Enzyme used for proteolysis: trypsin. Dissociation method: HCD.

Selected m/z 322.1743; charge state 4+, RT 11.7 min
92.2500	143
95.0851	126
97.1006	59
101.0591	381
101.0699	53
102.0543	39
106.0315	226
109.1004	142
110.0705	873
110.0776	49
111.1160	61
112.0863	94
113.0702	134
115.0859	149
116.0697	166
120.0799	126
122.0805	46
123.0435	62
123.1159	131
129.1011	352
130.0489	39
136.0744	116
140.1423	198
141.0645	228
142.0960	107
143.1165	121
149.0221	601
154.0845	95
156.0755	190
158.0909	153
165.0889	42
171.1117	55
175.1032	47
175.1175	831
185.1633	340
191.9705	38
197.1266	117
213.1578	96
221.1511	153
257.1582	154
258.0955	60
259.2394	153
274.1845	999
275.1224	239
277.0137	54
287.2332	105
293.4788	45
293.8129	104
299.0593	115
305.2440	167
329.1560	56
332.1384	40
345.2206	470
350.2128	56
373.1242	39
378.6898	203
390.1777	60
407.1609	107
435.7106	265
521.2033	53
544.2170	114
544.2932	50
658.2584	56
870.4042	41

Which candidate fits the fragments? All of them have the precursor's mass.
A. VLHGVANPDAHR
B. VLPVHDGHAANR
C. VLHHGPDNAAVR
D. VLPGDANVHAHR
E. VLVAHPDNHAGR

The peptide is VLHHGPDNAAVR (C). Matches (b and y ions) = 3 for A, 2 for B, 8 for C, 2 for D and 2 for E.

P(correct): 99%
Peak assignments: 175.1175 y1, 274.1845 y2, 345.2206 y3, 213.1578 b2, 350.2128 b3, 544.2932 b5, 378.6898 b7(2+), 435.7106 b8(2+), 158.0909 y1-17, 257.1582 y2-17, 185.1633 a2, 143.1165 int(AV-28), 171.1117 int(AV), 275.1224 int(HH), 407.1609 int(HGPD), 110.0705 imm H, 112.0863 imm R-17